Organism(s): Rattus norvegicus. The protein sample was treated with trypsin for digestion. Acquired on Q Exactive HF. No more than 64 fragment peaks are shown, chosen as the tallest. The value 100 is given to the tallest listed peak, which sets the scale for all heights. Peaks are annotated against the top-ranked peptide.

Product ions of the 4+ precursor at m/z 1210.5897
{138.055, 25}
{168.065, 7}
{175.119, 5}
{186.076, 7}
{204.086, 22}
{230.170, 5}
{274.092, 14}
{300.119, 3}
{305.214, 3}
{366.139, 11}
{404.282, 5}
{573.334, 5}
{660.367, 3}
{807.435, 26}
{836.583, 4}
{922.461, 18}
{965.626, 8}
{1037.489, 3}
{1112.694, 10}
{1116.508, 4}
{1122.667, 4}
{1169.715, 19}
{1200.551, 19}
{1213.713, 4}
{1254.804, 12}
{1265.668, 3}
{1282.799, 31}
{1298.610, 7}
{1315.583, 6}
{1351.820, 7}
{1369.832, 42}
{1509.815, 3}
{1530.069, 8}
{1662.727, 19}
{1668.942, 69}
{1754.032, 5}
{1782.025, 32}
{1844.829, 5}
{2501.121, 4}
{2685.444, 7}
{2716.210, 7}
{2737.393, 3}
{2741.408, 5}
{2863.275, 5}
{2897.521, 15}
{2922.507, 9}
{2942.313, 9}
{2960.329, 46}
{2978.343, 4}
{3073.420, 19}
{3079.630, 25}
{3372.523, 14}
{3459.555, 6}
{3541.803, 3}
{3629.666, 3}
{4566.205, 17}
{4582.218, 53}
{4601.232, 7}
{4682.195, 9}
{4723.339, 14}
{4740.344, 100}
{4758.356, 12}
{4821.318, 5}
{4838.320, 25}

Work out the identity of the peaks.
mz,ion
175.119,y1
300.119,internal PSD
305.214,intact tag
404.282,b1
573.334,y5
660.367,y6
807.435,y7
836.583,b2
922.461,y8
965.626,b3
1037.489,y9
1112.694,b4
1169.715,b5
1200.551,y10
1254.804,a6
1282.799,b6
1315.583,y11
1351.820,b7-H2O
1369.832,b7
1662.727,y14
1668.942,b10
1754.032,a11
1782.025,b11
1844.829,y16-H3PO4
2501.121,y23-H3PO4
2685.444,b20
2716.210,y25-H3PO4
2863.275,y26-H3PO4
2897.521,b22
2960.329,y27-H3PO4
3073.420,y28-H3PO4
3079.630,b24-H3PO4
3372.523,y31-H3PO4
3459.555,y32-H3PO4
3541.803,b28-H3PO4
3629.666,y34-H3PO4

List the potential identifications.
1. [+304.2071]-VK[+304.2071]EFGISPSDIPFSQGSGSRPDLS[+79.9663]PSYDYDDFSPSITR | 99%

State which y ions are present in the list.
y1, y5, y6, y7, y8, y9, y10, y11 and y14.